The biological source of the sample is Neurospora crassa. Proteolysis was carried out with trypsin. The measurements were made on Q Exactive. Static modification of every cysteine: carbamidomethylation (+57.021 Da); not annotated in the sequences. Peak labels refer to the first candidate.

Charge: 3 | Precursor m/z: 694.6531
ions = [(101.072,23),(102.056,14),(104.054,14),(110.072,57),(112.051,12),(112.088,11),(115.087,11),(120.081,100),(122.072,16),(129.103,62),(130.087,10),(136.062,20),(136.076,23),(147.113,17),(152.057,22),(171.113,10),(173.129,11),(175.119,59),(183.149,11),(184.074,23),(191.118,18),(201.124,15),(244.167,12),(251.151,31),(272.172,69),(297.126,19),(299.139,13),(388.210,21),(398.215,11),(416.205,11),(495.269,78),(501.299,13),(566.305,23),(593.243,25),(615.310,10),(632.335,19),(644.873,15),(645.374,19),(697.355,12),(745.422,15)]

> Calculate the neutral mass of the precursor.
Using (m/z − 1.00728) × 3, the mass is 2080.937 Da.

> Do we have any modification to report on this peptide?
Yes. Modification list: phosphorylation on S16.

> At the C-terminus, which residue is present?
R = arginine.

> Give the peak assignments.
101.072 immonium Q; 104.054 immonium M; 110.072 immonium H; 112.088 immonium R-17; 175.119 y1; 251.151 b2; 272.172 y2; 297.126 y5^2+; 388.210 b3; 398.215 y4-98; 495.269 y5-98; 501.299 b4; 566.305 y6-98; 593.243 y5; 632.335 b5; 745.422 b6

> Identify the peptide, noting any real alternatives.
LHHLMLQQDGNMAPGS[+79.9663]PR [very strong, 99%]